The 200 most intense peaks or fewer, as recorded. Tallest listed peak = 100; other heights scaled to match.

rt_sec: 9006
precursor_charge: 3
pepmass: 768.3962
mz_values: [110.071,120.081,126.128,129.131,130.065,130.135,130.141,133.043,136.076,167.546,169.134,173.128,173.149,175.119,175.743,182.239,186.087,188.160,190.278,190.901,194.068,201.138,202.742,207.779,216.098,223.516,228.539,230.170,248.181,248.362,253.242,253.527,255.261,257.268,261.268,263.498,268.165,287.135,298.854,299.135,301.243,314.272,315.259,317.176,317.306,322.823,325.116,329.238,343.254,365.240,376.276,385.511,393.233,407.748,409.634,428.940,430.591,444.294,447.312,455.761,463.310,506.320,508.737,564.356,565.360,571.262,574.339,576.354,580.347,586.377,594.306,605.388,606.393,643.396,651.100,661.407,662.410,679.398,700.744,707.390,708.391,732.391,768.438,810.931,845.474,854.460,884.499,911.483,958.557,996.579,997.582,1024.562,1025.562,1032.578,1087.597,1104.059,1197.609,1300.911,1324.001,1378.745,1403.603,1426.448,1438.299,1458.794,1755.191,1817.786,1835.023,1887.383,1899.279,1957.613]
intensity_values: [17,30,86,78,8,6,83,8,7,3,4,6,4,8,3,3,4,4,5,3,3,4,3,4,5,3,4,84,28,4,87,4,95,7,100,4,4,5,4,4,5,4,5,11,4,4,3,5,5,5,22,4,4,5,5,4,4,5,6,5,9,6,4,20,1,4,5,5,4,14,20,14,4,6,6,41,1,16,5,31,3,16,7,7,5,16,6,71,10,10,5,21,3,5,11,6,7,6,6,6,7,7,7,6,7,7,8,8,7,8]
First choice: (+229.16)-YSNIFGIGDC(+57.02)TNAPTSK(+229.16)
Estimated confidence: 0.99
Competing matches: none found
Formula: C95[13C]8H161N23[15N]2O32S; Calculated monoisotopic mass: 2302.1669 Da; Mass error: -0.1 ppm; Intensity explained: 47%; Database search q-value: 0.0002; Precursor neutral mass: 2302.167 Da; Order not fixed by the main ion series: S2-N3, G8-A13
What each peak is: 120.08 immonium F, 126.13 reporter ion, 129.13 reporter ion, 130.14 reporter ion, 130.14 reporter ion, 133.04 immonium C(cam), 136.08 immonium Y, 230.17 intact tag, 287.14 internal-TNA, 365.24 a1, 376.28 y1, 393.23 b1, 463.31 y2, 564.36 y3, 565.36 y3 13C, 594.31 b3, 643.40 y4-H2O, 661.41 y4, 662.41 y4 13C, 679.40 a4, 707.39 b4, 708.39 b4 13C, 854.46 b5, 911.48 b6, 1024.56 b7, 1025.56 b7 13C

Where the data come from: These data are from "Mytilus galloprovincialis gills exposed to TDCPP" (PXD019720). The sample was obtained from Mytilus galloprovincialis. Conditions of this sample: run type: fraction series; material: gills; mixed conditions: control, solvent control (acetone) and TDCPP 10 µg/L at 7 and 28 days; extract: high pH reversed-phase peptide fraction; fraction: fraction 6. The digest was prepared with trypsin. The instrument was LTQ Orbitrap Elite.